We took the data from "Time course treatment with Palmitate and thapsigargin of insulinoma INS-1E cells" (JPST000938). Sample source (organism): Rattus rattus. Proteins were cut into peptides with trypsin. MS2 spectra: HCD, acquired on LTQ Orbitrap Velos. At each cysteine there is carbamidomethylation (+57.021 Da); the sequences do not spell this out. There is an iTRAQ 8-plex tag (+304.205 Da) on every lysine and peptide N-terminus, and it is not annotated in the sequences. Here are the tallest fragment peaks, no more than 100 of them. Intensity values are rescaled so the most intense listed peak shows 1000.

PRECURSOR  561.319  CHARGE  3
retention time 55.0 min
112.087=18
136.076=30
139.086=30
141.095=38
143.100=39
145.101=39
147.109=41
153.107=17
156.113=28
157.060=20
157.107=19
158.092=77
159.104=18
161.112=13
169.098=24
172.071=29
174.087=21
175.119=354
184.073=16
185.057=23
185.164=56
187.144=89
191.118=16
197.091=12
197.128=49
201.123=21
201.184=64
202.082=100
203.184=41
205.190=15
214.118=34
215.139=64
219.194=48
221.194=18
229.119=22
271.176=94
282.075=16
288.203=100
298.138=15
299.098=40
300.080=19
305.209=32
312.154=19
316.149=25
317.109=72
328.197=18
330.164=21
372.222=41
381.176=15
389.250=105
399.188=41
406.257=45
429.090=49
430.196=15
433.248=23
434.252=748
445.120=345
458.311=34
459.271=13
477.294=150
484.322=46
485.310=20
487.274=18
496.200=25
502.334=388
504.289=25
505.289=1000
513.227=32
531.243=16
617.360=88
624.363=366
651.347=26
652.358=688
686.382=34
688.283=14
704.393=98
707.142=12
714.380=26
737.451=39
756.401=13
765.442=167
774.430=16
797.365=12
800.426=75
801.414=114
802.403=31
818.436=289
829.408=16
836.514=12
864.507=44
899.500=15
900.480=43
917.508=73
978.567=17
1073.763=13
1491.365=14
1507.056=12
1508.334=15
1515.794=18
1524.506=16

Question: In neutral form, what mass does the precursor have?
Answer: Mass (neutral) 1680.935 Da, computed as (m/z − 1.00728) × 3.

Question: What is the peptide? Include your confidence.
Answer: {"EAFLVNSDLTLR": "near certain, 99%"}

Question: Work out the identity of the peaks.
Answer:
imm. R-NH3: 112.087
y1-H2O: 157.107
y1-NH3: 158.092
internal-NS-CO: 174.087
y1: 175.119
internal-NS-H2O: 184.073
internal-LT-CO: 187.144
internal-LT-H2O: 197.128
internal-DL-CO: 201.123
internal-NS: 202.082
internal-VN: 214.118
internal-LT: 215.139
internal-DL: 229.119
y2-NH3: 271.176
y2: 288.203
internal-SDL-H2O: 298.138
internal-NSD-H2O: 299.098
tag ion: 305.209
internal-DLT-H2O: 312.154
internal-SDL: 316.149
internal-NSD: 317.109
internal-DLT: 330.164
y3-NH3: 372.222
y3: 389.250
a1: 406.257
internal-NSDL: 430.196
b1: 434.252
a2: 477.294
y4-H2O: 484.322
y4-NH3: 485.310
b2-H2O: 487.274
y4: 502.334
b2: 505.289
y5: 617.360
a3: 624.363
b3: 652.358
y6-H2O: 686.382
y6: 704.393
a4: 737.451
b4: 765.442
y7-H2O: 800.426
y7-NH3: 801.414
y7: 818.436
a5: 836.514
b5: 864.507
y8-H2O: 899.500
y8-NH3: 900.480
y8: 917.508
b6: 978.567

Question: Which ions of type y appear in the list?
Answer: y1, y2, y3, y4, y5, y6, y7 and y8.

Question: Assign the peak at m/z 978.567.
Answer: The peak at m/z 978.567 is assigned to b6, which represents the first 6 residues (EAFLVN), charge 1+.

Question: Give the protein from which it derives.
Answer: Origin recognition complex subunit 2 (Orc2, Q75PQ8, Rattus norvegicus), residues 520 to 531.

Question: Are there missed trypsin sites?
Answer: No.